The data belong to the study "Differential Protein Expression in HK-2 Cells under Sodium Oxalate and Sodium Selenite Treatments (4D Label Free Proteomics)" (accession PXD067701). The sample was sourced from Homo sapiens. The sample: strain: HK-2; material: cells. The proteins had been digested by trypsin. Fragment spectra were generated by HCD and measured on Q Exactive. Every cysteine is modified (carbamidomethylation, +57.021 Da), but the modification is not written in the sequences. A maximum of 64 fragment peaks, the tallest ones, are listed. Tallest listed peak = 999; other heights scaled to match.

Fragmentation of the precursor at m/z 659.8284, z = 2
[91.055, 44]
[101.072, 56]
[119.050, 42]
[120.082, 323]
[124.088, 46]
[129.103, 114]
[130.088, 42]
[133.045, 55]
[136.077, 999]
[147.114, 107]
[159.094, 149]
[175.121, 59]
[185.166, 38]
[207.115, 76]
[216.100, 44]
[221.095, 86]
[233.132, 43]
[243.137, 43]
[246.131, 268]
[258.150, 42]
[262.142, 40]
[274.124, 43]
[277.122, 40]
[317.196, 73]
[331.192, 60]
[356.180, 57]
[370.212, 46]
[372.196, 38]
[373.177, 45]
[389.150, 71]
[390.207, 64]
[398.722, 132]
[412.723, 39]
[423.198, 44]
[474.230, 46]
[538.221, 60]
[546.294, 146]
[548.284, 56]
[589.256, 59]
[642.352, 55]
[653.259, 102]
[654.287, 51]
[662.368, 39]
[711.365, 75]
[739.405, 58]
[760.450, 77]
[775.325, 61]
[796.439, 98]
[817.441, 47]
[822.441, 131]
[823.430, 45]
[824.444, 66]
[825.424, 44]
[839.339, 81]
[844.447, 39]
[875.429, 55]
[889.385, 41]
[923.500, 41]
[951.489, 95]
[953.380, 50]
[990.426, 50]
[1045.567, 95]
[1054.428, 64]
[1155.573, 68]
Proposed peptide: YGFEYLGVQDK
Assignment confidence: near certain
Lower-ranked matches: none
Chemical formula: C62H87N13O19
Monoisotopic mass: 1317.6241 Da
Error: +13.7 ppm
Bonds covered: 8 of 10
From protein: Cytoplasmic dynein 1 heavy chain 1 (DYNC1H1, Q14204)
Position in protein: 1868-1878
Taxon: Homo sapiens
Measured neutral mass: 1317.642 Da
Marked peaks:
[91.055, 44] unknown
[101.072, 56] imm Q
[119.050, 42] unknown
[120.082, 323] imm F
[124.088, 46] unknown
[129.103, 114] y1-18
[130.088, 42] y1-17
[133.045, 55] unknown
[136.077, 999] imm Y
[147.114, 107] y1
[159.094, 149] unknown
[175.121, 59] unknown
[185.166, 38] unknown
[207.115, 76] unknown
[216.100, 44] unknown
[221.095, 86] b2
[233.132, 43] unknown
[243.137, 43] unknown
[246.131, 268] unknown
[258.150, 42] unknown
[262.142, 40] y2
[274.124, 43] unknown
[277.122, 40] unknown
[317.196, 73] unknown
[331.192, 60] unknown
[356.180, 57] unknown
[370.212, 46] unknown
[372.196, 38] unknown
[373.177, 45] y3-17
[389.150, 71] unknown
[390.207, 64] y3
[398.722, 132] unknown
[412.723, 39] unknown
[423.198, 44] unknown
[474.230, 46] unknown
[538.221, 60] unknown
[546.294, 146] y5
[548.284, 56] unknown
[589.256, 59] unknown
[642.352, 55] y6-17
[653.259, 102] unknown
[654.287, 51] unknown
[662.368, 39] unknown
[711.365, 75] unknown
[739.405, 58] unknown
[760.450, 77] unknown
[775.325, 61] unknown
[796.439, 98] unknown
[817.441, 47] unknown
[822.441, 131] y7
[823.430, 45] unknown
[824.444, 66] unknown
[825.424, 44] unknown
[839.339, 81] unknown
[844.447, 39] unknown
[875.429, 55] unknown
[889.385, 41] unknown
[923.500, 41] unknown
[951.489, 95] y8
[953.380, 50] unknown
[990.426, 50] unknown
[1045.567, 95] unknown
[1054.428, 64] unknown
[1155.573, 68] y10